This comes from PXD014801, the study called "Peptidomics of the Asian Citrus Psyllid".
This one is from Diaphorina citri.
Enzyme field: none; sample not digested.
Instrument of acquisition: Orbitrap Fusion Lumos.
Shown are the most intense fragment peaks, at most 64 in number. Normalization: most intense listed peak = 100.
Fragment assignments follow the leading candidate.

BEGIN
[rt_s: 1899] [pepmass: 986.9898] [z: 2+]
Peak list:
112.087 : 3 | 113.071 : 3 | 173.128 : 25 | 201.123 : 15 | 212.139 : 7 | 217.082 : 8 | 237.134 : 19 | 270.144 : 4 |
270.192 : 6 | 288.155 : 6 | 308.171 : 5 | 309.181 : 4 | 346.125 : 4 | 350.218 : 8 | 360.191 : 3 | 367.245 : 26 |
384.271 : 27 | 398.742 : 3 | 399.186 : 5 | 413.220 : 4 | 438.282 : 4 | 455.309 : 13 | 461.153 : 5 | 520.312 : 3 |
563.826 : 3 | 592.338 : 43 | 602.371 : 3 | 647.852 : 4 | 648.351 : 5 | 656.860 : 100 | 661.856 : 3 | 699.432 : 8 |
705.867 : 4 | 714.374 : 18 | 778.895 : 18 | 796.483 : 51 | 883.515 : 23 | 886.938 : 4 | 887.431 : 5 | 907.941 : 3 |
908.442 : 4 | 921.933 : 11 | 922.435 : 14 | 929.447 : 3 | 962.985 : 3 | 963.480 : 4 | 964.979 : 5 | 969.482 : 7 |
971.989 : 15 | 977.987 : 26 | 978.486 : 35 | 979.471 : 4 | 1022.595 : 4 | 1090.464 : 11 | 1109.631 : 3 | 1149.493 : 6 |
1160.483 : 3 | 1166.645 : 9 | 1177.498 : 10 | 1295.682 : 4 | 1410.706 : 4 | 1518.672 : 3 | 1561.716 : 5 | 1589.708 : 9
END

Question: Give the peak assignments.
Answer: y3 +PRL-[Amidated] = 384.271, y4 +A = 455.309, y6 +PF = 699.432, y7 +P = 796.483, y8 +S = 883.515, y9(2+) +R = 520.312, y10(2+) +S = 563.826, y11(2+) +G = 592.338, y12(2+) +E = 656.860, y13(2+) +D = 714.374, y14(2+) +E = 778.895, y16(2+) +SE = 886.938, b2 +SL = 201.123, b3 +S = 288.155, b10 = 1090.464, b11 +S = 1177.498, b14 +PPF = 1518.672, b15 +A = 1589.708, b17(2+) +PR = 921.933, y2-NH3 = 270.192, y3-NH3 = 367.245, y4-NH3 = 438.282, y9-NH3 = 1022.595, y10-NH3 = 1109.631, y11-NH3 = 1166.645, y12-NH3 = 1295.682, y12-H2O(2+) = 647.852, y12-NH3(2+) = 648.351, y13-NH3 = 1410.706, y13-NH3(2+) = 705.867, b3-H2O = 270.144, b4-H2O = 399.186, a2 = 173.128, a15 = 1561.716, precursor-H2O(2+) = 977.987, SE internal = 217.082, SEE internal = 346.125, PPFA internal = 413.220, SEED internal = 461.153, immonium R-NH3 = 112.087, b17(2+) iso1 = 922.435, precursor-H2O(2+) iso1 = 978.486

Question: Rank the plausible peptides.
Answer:
  SLSEEDEGSRSPPFAPRL-[Amidated] [99%]